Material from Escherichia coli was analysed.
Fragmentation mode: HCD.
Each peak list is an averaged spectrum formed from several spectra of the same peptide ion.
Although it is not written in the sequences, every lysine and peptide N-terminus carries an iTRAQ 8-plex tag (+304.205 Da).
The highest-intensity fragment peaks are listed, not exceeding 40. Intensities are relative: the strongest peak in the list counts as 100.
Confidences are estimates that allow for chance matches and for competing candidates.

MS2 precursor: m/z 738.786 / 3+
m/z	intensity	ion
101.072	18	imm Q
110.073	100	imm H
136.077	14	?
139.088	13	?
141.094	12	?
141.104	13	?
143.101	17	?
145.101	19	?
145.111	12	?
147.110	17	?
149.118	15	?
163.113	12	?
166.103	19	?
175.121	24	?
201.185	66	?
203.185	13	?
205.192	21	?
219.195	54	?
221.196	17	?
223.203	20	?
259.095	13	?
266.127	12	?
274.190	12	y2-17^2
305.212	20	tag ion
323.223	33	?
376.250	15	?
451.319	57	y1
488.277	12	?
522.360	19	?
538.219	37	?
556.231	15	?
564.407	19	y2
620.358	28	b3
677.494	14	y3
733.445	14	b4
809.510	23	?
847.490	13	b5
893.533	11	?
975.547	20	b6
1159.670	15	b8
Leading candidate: SLDINQIALHQLIK, 99%
Elemental formula: C86[13C]14H172N26[15N]2O27
Calculated mass: 2213.3357 Da
Cleavages seen: 8 of 13
Protein match: Nucleoid-associated protein YejK (yejK, P33920)